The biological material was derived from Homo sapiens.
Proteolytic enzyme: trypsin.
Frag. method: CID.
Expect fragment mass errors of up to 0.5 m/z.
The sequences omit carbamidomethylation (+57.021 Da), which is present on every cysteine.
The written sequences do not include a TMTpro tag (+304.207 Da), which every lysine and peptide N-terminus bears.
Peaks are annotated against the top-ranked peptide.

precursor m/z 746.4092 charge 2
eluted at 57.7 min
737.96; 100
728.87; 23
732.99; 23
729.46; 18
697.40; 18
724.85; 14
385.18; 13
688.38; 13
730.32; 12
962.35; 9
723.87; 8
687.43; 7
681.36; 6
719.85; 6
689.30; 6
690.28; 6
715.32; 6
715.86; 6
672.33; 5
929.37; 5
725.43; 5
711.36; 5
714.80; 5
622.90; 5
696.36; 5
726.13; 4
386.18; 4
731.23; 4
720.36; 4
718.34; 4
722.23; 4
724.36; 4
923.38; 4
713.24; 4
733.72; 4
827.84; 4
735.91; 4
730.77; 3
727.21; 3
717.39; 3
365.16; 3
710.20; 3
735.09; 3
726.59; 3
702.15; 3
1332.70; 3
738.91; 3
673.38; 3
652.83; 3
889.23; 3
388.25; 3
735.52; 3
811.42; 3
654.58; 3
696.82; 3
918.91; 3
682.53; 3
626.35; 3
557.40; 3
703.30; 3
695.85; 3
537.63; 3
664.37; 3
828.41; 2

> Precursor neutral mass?
1490.804 Da. Working: subtract the proton mass 1.00728 from the m/z, then multiply by 2.

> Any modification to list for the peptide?
Yes, list oxidation on M6.

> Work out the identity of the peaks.
664.37 is b3-NH3, 681.36 is b3, 682.53 is b3 isotope, 697.40 is y3, 811.42 is y4

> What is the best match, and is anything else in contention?
NDFNVM[Oxidation]K (probable)